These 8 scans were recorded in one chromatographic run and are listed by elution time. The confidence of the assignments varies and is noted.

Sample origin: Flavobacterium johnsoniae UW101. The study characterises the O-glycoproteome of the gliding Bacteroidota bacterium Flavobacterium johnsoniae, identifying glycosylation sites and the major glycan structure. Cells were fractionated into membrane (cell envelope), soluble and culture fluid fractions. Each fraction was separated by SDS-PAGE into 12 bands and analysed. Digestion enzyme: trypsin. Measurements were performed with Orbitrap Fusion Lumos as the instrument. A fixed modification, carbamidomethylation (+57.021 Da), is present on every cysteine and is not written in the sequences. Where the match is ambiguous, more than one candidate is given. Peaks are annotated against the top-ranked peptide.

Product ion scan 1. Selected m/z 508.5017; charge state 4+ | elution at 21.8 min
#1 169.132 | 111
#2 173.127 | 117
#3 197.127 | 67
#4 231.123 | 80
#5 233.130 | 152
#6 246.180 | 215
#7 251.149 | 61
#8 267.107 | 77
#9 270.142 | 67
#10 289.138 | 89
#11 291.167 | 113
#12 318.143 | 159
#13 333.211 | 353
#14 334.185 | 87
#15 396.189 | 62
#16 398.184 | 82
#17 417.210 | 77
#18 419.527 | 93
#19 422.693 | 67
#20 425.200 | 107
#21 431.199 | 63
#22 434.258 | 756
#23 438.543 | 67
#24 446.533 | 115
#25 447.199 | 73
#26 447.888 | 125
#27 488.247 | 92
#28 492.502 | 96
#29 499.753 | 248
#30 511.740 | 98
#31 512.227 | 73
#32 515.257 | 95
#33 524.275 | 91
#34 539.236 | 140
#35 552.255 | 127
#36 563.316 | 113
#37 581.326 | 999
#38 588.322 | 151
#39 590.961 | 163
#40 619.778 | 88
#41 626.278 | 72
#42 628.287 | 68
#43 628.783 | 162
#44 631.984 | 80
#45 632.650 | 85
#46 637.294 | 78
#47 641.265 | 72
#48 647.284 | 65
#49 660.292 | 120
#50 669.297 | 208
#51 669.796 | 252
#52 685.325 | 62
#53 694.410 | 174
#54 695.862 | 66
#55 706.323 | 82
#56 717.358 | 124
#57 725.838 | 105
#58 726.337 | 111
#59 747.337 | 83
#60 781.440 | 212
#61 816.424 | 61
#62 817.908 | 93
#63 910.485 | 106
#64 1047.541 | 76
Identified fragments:
  246.180 y2
  333.211 y3
  434.258 y4
  581.326 y5
  291.167 y5++
  694.410 y6
  781.440 y7
  910.485 y8
  1047.541 y9
  524.275 y9++
  588.322 y10++
  695.862 y12++
  590.961 y15+++
  398.184 b3
  512.227 b4
  641.265 b5
  669.297 b11++
  446.533 b11+++
  725.838 b12++
  563.316 y5-H2O
  197.127 b2-CH4SO
  334.185 b3-CH4SO
  552.255 b9-H2O++
  660.292 b11-H2O++
  233.130 a2
  492.502 parent-CH4SO++++
  251.149 internal-LH
  267.107 internal-HE
  669.796 b11++ M+1
  726.337 b12++ M+1
Peptide matches:
  M[Oxidation]LHNESQKHESIFTSVK - 99%
Modified residues: oxidation on M1
Bonds covered: 13 of 16
Taxon: Flavobacterium johnsoniae
Residues whose order the peaks leave open: M1-L2, S6-Q7, V16-K17

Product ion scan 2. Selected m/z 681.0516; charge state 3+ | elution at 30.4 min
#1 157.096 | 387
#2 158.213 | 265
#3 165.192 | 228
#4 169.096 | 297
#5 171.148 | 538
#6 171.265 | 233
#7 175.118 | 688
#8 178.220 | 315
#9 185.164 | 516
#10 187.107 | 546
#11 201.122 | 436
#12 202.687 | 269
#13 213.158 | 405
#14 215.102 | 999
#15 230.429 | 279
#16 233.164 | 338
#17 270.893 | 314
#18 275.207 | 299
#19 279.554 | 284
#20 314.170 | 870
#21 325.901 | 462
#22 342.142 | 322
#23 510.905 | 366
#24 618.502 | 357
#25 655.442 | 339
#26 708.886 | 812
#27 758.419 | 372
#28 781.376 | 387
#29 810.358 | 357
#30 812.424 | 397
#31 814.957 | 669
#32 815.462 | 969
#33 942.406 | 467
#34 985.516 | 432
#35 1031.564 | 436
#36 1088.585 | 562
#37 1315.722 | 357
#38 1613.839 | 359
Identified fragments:
  275.207 y2
  1031.564 y9
  1088.585 y10
  1315.722 y13
  708.886 y14++
  758.419 y15++
  814.957 y16++
  215.102 b2
  314.170 b3
  815.462 y7-H2O
  187.107 a2
  185.164 internal-VI-CO
  201.122 internal-VT
  213.158 internal-VI
Peptide matches:
  VDVVIVTGGLGPTKDDVTKK - 90%
Modified residues: none
Bonds covered: 9 of 19
Taxon: Flavobacterium johnsoniae
Residues whose order the peaks leave open: V1-D2, G8-L10, P12-T18

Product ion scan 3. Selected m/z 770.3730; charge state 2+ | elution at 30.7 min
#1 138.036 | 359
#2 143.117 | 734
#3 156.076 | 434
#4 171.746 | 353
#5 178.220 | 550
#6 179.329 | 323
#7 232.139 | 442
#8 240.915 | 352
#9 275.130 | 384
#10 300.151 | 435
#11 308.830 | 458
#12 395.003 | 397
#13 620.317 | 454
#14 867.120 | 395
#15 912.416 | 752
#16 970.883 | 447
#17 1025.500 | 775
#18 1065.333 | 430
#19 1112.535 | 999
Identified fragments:
  232.139 y2
  620.317 y5
  912.416 y7
  1025.500 y8
  1112.535 y9
  143.117 a2
Peptide matches:
  GLQESLYEEMKGR - 90%
Modified residues: none
Bonds covered: 5 of 12
Taxon: Flavobacterium johnsoniae
Residues whose order the peaks leave open: G1-E4, Y7-E8, E9-K11, G12-R13

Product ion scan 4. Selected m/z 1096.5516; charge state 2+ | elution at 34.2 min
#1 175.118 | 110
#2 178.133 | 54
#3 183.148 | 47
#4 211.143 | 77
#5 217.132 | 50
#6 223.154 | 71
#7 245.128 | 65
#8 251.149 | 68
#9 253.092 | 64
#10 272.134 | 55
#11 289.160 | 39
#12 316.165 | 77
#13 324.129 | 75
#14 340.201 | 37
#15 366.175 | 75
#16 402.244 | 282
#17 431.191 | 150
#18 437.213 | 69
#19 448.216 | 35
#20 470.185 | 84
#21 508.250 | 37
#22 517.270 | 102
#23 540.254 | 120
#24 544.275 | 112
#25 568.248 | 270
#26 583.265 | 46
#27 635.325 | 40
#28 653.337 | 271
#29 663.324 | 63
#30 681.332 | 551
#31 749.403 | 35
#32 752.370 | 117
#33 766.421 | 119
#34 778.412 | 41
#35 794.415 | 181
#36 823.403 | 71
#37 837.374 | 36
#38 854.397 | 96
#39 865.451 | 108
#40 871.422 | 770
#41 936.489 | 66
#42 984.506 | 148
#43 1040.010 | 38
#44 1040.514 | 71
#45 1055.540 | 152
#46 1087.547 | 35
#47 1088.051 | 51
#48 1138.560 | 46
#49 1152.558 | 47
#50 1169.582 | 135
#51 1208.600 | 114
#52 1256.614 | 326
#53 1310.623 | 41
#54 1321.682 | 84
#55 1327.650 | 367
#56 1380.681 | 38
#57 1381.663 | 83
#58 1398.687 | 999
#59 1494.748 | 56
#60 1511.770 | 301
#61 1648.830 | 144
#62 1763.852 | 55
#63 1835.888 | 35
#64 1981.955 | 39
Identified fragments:
  175.118 y1
  289.160 y2
  402.244 y3
  517.270 y4
  871.422 y7
  984.506 y8
  1055.540 y9
  1169.582 y10
  1256.614 y11
  1327.650 y12
  1398.687 y13
  1511.770 y14
  1648.830 y15
  1763.852 y16
  1981.955 y18
  1040.010 y19++
  211.143 b2
  544.275 b5
  681.332 b6
  794.415 b7
  865.451 b8
  936.489 b9
  1208.600 b12
  1321.682 b13
  272.134 y2-NH3
  854.397 y7-NH3
  1152.558 y10-NH3
  1310.623 y12-NH3
  1380.681 y13-H2O
  1381.663 y13-NH3
  1494.748 y14-NH3
  340.201 b3-H2O
  663.324 b6-H2O
  183.148 a2
  653.337 a6
  766.421 a7
  1087.547 parent-H2O++
  217.132 internal-PF-CO
  223.154 internal-HI-CO
  245.128 internal-PF
  251.149 internal-HI
  253.092 internal-DH
  316.165 internal-PFA
  324.129 internal-ADH
  366.175 internal-DHI
  431.191 internal-PFAD
  437.213 internal-ADHI
  470.185 internal-PQED
  568.248 internal-PFADH
  583.265 internal-PQEDI
  1040.514 y19++ M+1
  1088.051 parent-H2O++ M+1
Peptide matches:
  IPFADHIAASNALPQEDINR - 99%
Modified residues: none
Bonds covered: 16 of 19
Taxon: Flavobacterium johnsoniae
Residues whose order the peaks leave open: F3-A4, P14-E16

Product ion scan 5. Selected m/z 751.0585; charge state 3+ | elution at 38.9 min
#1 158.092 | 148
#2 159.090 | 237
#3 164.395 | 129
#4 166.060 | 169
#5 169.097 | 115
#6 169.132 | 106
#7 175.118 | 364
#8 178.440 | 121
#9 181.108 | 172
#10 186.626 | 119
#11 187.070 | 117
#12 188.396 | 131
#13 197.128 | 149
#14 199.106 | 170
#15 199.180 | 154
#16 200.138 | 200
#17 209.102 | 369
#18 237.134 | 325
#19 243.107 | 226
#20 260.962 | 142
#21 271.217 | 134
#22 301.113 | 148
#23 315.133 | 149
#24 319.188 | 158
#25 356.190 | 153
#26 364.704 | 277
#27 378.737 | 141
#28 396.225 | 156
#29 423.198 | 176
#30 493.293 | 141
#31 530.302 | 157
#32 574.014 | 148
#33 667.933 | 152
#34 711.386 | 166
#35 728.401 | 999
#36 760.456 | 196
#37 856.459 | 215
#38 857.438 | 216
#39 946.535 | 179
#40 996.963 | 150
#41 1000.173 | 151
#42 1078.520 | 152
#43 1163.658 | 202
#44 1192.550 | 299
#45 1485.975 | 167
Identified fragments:
  175.118 y1
  530.302 y4
  728.401 y6
  364.704 y6++
  857.438 y7
  1192.550 y10
  760.456 b6
  946.535 b7
  158.092 y1-NH3
  356.190 y6-NH3++
  169.132 b3-H2O++
  159.090 imm W
Peptide matches:
  IKLEYIWLDGYEPTQNLR - 90%
Modified residues: none
Bonds covered: 7 of 17
Taxon: Flavobacterium johnsoniae
Residues whose order the peaks leave open: I1-I6, D9-Y11, P13-T14, Q15-L17

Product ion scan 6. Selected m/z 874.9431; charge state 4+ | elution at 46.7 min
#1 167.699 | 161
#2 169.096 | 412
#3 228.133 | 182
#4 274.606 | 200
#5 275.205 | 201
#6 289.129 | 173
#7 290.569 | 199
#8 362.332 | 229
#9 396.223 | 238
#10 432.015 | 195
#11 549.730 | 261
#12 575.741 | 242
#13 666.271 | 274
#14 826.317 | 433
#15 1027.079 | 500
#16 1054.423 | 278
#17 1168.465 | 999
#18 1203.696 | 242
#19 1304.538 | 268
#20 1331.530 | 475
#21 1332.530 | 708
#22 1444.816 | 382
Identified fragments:
  275.205 y2
  1444.816 y12
  1027.079 y18++
  826.317 b7
  1054.423 b9
  1168.465 b10
  1331.530 b11
  666.271 b11++
  575.741 b10-H2O++
  169.096 internal-PA
  228.133 internal-IN
  396.223 internal-PAIN
  1332.530 b11 M+1
Peptide matches:
  DTEVDHEIDNYLPAINNVLEDLSKEELIKK - 60%
  another sequence or form - 40%

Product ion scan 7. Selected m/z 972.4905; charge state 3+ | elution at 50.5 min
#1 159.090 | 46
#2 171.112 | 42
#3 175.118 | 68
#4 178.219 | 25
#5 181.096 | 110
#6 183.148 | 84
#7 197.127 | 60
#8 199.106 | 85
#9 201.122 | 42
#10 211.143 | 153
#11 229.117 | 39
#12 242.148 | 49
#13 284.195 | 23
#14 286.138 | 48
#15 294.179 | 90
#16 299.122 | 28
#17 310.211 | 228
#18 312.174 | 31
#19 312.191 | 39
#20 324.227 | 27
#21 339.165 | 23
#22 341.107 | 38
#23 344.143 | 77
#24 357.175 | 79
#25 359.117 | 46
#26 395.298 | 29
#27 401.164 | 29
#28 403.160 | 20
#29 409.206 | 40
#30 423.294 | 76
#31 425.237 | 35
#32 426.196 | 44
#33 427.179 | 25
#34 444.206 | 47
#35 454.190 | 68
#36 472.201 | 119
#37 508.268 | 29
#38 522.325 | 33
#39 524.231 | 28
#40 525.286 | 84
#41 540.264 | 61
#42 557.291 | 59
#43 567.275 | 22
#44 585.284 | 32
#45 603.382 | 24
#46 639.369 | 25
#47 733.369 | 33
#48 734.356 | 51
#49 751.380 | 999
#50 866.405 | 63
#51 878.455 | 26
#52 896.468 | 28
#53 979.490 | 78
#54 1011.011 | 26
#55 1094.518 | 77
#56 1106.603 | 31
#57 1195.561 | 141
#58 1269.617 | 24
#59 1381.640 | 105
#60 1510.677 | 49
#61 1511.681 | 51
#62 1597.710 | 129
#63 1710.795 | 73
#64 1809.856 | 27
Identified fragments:
  175.118 y1
  312.174 y2
  525.286 y4
  751.380 y6
  866.405 y7
  979.490 y8
  1094.518 y9
  1195.561 y10
  1381.640 y11
  1510.677 y12
  1597.710 y13
  1710.795 y14
  1809.856 y15
  242.148 b3
  357.175 b4
  472.201 b5
  585.284 b6
  896.468 b9
  1106.603 b11
  733.369 y6-H2O
  734.356 y6-NH3
  339.165 b4-H2O
  454.190 b5-H2O
  567.275 b6-H2O
  878.455 b9-H2O
  444.206 a5
  557.291 a6
  171.112 internal-GI
  181.096 internal-PT-H2O
  183.148 internal-LP-CO
  199.106 internal-PT
  201.122 internal-LS
  211.143 internal-LP
  229.117 internal-ID
  286.138 internal-GID
  294.179 internal-LPT-H2O
  310.211 internal-PIV
  312.191 internal-LPT
  324.227 internal-IPI
  344.143 internal-IDD
  401.164 internal-GIDD
  403.160 internal-SEW
  423.294 internal-IPIV
  522.325 internal-PTIPI
  639.369 internal-PIVLSE
  159.090 imm W
  1511.681 y12 M+1
Peptide matches:
  AGIDDLPTIPIVLSEWTDIDPENVHR - 99%
Modified residues: none
Bonds covered: 18 of 25
Taxon: Flavobacterium johnsoniae
Residues whose order the peaks leave open: A1-I3, P7-I9, P10-I11, P21-E22, N23-V24

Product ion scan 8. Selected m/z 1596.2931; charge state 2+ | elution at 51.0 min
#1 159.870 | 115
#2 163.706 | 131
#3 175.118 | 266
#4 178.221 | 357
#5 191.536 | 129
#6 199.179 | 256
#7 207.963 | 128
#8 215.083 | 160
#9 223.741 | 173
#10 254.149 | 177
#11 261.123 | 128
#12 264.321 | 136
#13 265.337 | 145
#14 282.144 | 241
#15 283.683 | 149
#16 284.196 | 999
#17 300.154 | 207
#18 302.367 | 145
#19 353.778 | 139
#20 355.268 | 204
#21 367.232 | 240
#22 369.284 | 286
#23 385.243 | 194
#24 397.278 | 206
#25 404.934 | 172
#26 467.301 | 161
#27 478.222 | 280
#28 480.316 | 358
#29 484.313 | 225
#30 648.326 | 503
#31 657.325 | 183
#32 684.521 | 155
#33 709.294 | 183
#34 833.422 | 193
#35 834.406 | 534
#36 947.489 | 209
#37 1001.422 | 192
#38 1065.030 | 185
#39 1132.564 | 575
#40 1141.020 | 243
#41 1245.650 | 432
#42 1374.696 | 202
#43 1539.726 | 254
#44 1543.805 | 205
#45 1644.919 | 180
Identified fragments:
  175.118 y1
  478.222 y4
  648.326 y6
  834.406 y7
  947.489 y8
  1132.564 y10
  1245.650 y11
  1374.696 y12
  284.196 b3
  397.278 b4
  199.179 a2
  369.284 a4
  261.123 internal-YP
  282.144 internal-TPT-H2O
  300.154 internal-TPT
Peptide matches:
  LLGLVTPTTYPYYDGYEIGQIWGLTSDR - 90%
Modified residues: none
Bonds covered: 10 of 27
Taxon: Flavobacterium johnsoniae
Residues whose order the peaks leave open: L1-G3, V5-Y16, G19-Q20, G23-L24, T25-D27